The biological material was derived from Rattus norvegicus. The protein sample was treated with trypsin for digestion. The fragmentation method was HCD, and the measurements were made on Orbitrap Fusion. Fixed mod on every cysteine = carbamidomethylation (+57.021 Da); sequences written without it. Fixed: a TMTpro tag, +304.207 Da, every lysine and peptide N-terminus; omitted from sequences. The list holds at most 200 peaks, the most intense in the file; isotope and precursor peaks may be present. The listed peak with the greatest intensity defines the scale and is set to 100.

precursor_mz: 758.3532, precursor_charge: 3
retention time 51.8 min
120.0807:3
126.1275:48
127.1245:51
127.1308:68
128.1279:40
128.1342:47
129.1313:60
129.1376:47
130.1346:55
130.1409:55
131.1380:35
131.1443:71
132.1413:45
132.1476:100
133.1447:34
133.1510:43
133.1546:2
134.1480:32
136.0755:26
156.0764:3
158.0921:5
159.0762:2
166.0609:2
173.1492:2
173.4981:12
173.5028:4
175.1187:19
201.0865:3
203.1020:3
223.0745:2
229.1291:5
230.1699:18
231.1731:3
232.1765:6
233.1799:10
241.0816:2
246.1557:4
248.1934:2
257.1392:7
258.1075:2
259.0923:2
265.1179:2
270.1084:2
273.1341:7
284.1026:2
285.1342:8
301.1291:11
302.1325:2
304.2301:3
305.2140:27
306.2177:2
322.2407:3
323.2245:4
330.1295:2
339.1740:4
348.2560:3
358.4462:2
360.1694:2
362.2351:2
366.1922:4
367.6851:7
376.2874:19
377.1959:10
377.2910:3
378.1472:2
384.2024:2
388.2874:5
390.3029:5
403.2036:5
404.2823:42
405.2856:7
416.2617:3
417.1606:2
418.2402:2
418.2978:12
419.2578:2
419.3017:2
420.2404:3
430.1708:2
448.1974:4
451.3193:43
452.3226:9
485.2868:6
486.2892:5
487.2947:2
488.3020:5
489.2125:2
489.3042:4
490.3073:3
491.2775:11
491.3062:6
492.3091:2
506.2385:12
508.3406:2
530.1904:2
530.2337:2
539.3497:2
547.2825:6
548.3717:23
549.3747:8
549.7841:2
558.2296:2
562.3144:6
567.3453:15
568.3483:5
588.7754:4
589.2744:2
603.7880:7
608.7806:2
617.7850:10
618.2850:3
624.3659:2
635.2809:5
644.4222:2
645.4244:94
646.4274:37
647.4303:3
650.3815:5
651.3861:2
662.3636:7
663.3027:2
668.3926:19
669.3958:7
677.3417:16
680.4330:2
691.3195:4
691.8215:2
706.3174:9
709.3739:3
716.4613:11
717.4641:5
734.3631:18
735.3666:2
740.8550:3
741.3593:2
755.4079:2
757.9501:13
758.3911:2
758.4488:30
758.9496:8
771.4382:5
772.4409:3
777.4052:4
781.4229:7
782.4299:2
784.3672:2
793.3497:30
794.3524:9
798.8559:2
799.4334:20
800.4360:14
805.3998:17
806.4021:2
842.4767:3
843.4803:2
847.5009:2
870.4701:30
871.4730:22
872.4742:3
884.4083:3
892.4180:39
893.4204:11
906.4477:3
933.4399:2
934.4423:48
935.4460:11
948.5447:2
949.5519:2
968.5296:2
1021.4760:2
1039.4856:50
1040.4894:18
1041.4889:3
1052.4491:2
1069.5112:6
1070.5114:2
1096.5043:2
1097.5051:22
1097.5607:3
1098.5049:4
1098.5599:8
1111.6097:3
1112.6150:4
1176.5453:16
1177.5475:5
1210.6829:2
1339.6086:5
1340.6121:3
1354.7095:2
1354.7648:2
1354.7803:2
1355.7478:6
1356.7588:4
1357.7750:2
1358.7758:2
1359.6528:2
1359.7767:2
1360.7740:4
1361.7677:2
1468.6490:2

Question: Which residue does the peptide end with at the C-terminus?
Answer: Arginine (R).

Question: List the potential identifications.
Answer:
1. GEADGAEYHFVSAEEMAR (very high)

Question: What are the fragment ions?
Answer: 132.1476 is reporter, 131.1443 is reporter, 127.1308 is reporter, 129.1313 is reporter, 130.1346 is reporter, 130.1409 is reporter, 127.1245 is reporter, 1039.4856 is y9+, 126.1275 is reporter, 934.4423 is b7+, 129.1376 is reporter, 128.1342 is reporter, 132.1413 is reporter, 133.1510 is reporter, 128.1279 is reporter, 892.4180 is y8+, 131.1380 is reporter, 133.1447 is reporter, 134.1480 is reporter, 793.3497 is y7+, 305.2140 is cleaved tag, 136.0755 is imm Y, 1097.5051 is b8+, 175.1187 is y1+, 734.3631 is b5+, 1040.4894 is y9+ 13C, 805.3998 is b6+, 1176.5453 is y10+, 677.3417 is b4+, 506.2385 is y4+, 893.4204 is y8+ 13C, 491.2775 is b2+, 935.4460 is b7+ 13C, 617.7850 is b9++, 377.1959 is y3+, 706.3174 is y6+, 794.3524 is y7+ 13C, 1069.5112 is a8+, 562.3144 is b3+, 1177.5475 is y10+ 13C, 1339.6086 is y11+, 229.1291 is y2-NH3+, 635.2809 is y5+, 158.0921 is y1-NH3+, 588.7754 is y10++, 777.4052 is a6+, 691.3195 is b10++, 246.1557 is y2+, 1098.5049 is b8+ 13C, 448.1974 is int YHF, 1041.4889 is y9+ 13C2, 618.2850 is b9++ 13C, 906.4477 is a7+, 740.8550 is b11++, 1340.6121 is y11+ 13C, 120.0807 is imm F, 884.4083 is b14++, 417.1606 is int SAEE, 360.1694 is y3-NH3+, 1021.4760 is y9-H2O+, 362.2351 is b1+, 258.1075 is int GAE, 735.3666 is b5+ 13C, 691.8215 is b10++ 13C, 430.1708 is int EYH, 306.2177 is cleaved tag 13C, 330.1295 is int AEE, 798.8559 is y14++, 806.4021 is b6+ 13C, 1070.5114 is a8+ 13C, 784.3672 is b12++, 1468.6490 is y12+, 741.3593 is b11++ 13C, 608.7806 is b9-H2O++, 384.2024 is int HFV, 489.2125 is y4-NH3+, 589.2744 is y10++ 13C, 133.1546 is reporter